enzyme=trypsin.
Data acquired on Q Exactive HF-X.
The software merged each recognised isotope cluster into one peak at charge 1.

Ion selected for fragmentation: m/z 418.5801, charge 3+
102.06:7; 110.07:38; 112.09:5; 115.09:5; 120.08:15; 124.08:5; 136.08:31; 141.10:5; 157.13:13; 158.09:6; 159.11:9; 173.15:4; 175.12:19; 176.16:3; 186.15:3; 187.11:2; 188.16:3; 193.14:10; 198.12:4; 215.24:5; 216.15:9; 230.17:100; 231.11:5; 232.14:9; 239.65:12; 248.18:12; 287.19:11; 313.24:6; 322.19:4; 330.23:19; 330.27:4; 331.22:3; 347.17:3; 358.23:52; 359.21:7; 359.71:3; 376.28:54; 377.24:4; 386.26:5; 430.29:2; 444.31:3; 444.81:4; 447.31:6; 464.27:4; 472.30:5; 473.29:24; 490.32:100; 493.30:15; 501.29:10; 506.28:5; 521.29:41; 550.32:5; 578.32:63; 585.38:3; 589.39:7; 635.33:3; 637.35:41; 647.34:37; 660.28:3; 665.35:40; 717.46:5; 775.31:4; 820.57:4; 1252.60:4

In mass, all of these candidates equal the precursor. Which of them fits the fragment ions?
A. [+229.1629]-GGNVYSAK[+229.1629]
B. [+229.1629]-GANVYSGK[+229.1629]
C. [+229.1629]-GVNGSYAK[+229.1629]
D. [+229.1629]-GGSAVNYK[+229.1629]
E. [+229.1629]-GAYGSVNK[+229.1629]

The answer is E, [+229.1629]-GAYGSVNK[+229.1629]. Matching b and y ions: 3 for A, 3 for B, 4 for C, 2 for D and 8 for E.

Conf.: very strong, 99%
Marked peaks: y1 at 376.28, y2 at 490.32, y3 at 589.39, b1 at 287.19, b2 at 358.23, b3 at 521.29, b4 at 578.32, b5 at 665.35, y2-NH3 at 473.29, b5-H2O at 647.34, a2 at 330.23, a3 at 493.30, a4 at 550.32, a5 at 637.35, internal-SV-CO at 159.11, internal-SV at 187.11, imm(Y) at 136.08, intact tag at 230.17